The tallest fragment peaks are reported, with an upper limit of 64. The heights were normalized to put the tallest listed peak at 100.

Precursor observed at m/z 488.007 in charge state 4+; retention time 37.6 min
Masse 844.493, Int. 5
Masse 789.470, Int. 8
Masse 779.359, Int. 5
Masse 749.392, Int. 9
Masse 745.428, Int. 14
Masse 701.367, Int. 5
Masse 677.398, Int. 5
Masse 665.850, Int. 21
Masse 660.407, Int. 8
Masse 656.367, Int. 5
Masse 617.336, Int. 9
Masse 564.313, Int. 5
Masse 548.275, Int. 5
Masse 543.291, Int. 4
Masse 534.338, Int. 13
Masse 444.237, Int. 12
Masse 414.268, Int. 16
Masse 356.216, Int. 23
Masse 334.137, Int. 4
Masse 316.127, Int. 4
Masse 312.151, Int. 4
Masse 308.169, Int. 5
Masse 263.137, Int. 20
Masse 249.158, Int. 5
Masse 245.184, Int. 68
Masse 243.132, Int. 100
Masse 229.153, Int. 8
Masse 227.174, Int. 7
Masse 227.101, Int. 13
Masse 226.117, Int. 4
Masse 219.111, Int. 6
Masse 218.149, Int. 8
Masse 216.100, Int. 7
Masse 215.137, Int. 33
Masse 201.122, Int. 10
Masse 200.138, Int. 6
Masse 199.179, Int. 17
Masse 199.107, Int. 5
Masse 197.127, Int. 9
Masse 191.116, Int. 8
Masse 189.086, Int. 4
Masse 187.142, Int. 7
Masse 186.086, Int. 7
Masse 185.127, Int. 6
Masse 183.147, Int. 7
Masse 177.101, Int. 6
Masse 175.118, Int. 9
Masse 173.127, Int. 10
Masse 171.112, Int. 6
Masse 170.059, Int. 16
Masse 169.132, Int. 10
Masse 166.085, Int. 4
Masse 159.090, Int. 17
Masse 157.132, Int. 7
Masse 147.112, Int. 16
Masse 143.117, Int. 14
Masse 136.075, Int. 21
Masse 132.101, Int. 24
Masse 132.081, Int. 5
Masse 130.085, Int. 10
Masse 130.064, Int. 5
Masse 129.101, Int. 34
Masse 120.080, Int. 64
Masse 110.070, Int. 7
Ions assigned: 147.11 y1; 218.15 y2; 665.85 y12(2+); 444.24 y12(3+); 701.37 y13(2+); 219.11 b2; 334.14 b3; 129.10 y1-H2O; 130.09 y1-NH3; 200.14 y2-H2O; 201.12 y2-NH3; 749.39 y14-NH3(2+); 316.13 b3-H2O; 191.12 a2; 120.08 immonium F
Best match: FADTLAPEMDKLKAEAAK (high)
Share of listed intensity explained: 26%
Bonds covered: 6 of 17
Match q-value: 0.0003
Order taken from the database: F1-A2, T4-L5, P7-A16

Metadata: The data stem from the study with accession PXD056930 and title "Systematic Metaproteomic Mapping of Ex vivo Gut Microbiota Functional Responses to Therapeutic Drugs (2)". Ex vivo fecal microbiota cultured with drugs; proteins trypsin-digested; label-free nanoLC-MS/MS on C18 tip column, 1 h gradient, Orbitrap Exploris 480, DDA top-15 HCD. Recorded for this sample: organism: human gut metagenome; material: feces (ex vivo cultured gut microbiota). Peptides were generated by digestion with trypsin. MS/MS on Orbitrap Exploris 480, fragmentation by HCD.